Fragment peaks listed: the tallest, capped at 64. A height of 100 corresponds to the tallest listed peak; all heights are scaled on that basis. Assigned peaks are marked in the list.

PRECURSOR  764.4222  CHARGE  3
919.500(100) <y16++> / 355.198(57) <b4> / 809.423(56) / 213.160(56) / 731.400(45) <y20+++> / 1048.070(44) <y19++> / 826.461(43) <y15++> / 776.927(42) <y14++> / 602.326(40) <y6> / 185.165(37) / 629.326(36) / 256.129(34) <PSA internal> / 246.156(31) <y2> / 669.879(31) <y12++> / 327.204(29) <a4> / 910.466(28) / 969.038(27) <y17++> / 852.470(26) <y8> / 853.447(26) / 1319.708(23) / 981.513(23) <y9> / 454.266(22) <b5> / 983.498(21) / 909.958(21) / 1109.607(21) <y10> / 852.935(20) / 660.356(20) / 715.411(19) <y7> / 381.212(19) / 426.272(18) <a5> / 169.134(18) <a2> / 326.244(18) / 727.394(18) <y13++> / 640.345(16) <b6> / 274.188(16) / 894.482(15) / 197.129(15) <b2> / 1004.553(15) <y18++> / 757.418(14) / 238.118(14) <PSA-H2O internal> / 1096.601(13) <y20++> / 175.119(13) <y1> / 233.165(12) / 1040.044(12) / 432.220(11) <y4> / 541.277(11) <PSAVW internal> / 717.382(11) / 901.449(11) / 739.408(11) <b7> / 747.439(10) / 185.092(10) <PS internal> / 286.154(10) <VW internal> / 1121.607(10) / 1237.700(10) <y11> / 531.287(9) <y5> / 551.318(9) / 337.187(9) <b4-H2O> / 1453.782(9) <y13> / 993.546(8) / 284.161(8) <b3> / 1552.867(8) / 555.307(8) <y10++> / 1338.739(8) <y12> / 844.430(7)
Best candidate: VPSAVWVVDTKKEHIAVGEAR (almost certain, 99%)
Chemical formula: C103H167N29O30; Calculated mass: 2290.2434 Da; Share of listed intensity explained: 63%; Bond coverage: 19 of 20; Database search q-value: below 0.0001; Organism: Frankia alni; Residues whose order the peaks leave open: G18-E19
Likely co-fragmented peptide: VLLFNSPSNPTGAVHKPEEVR, charge 3, m/z 764.41; its peaks: 213.160 b2, 274.188 y2, 326.244 b3, 629.326 y5, 757.418 y6, 894.482 y7, 993.546 y8, 1121.607 y10, 1319.708 y12

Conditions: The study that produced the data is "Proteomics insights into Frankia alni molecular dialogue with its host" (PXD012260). The sample was obtained from Frankia alni ACN14a. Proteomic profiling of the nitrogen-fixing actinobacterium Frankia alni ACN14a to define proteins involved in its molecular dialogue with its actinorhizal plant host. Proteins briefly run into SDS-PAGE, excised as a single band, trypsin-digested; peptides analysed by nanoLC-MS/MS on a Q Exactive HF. Sample conditions: strain: ACN14a. The digesting enzyme was trypsin.